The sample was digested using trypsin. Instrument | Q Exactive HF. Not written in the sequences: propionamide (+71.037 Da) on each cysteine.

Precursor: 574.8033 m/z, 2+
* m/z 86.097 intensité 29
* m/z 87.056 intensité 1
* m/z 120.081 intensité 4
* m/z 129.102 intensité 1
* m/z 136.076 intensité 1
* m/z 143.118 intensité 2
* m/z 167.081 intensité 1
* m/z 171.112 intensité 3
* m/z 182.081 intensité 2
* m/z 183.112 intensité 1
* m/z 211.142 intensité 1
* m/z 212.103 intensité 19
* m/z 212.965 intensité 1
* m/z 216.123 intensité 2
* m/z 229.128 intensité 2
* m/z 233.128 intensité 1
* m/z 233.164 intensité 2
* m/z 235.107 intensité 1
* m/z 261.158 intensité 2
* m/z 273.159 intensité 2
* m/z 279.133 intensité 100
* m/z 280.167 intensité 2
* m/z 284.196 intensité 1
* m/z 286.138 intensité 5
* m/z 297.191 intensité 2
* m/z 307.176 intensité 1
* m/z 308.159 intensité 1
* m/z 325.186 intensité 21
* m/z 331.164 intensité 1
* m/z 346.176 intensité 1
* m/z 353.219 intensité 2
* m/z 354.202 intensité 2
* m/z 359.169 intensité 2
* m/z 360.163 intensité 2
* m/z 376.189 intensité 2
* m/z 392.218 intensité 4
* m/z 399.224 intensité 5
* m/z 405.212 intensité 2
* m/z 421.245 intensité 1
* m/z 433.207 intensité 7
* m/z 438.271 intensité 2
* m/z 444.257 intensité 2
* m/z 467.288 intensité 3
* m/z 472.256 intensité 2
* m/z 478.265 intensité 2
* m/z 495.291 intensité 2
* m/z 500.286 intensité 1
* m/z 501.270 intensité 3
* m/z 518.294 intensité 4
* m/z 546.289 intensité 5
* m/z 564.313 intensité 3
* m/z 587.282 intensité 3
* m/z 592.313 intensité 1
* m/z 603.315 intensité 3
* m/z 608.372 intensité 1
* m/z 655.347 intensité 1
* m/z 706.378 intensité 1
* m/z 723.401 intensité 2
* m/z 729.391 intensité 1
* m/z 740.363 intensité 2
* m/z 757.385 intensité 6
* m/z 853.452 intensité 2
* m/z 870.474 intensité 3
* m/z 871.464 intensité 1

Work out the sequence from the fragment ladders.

The precursor ion (m/z 574.8033, charge 2+) has a neutral mass of 1147.592 Da.

Start at 19.018 (water plus a proton) and follow the y series from the C-terminus:
y1 182.081: +163.063 = Y
y2 279.133: +97.052 = P
y3 392.218: +113.085 = L/I
y5 603.315: +211.097 = a gap, perhaps N + P
Remaining mass between the last y ion and MH+: 545.28 = unidentified residues

The b ladder begins at 1.007 (a proton) and is read from the N-terminus:
b2 171.112: +170.105 = a gap, perhaps A + V, or G + L/I
b3 284.196: +113.084 = L/I
b4 399.224: +115.028 = D
b5 546.289: +147.065 = F
b7 757.385: +211.096 = a gap, perhaps N + P
b8 870.474: +113.089 = L/I
Step from the last b ion to MH+ less water: 260.11 = a gap, perhaps L/I + M(+15.99), or P + Y

From these steps alone: [170.105]LDF[211.096]LPY. Any L could be I.

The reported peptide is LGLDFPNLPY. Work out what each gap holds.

170.105: LG, 170.106 by calculation
211.096: PN, 211.096 by calculation
Calculated mass 1147.591 Da; observed 1147.592 Da.

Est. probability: 99%
Matched peaks:
| m/z | ion |
|---|---|
| 86.097 | imm. L/I |
| 87.056 | imm. N |
| 120.081 | imm. F |
| 136.076 | imm. Y |
| 143.118 | a2 |
| 171.112 | b2 |
| 182.081 | y1 |
| 211.142 | int. LP |
| 212.103 | int. PN |
| 279.133 | y2 |
| 284.196 | b3 |
| 286.138 | int. GLD |
| 325.186 | int. PNL |
| 359.169 | int. FPN |
| 376.189 | int. LDF |
| 392.218 | y3 |
| 399.224 | b4 |
| 433.207 | int. GLDF |
| 472.256 | int. FPNL |
| 518.294 | a5 |
| 546.289 | b5 |
| 603.315 | y5 |
| 729.391 | a7 |
| 740.363 | b7-NH3 |
| 757.385 | b7 |
| 853.452 | b8-NH3 |
| 870.474 | b8 |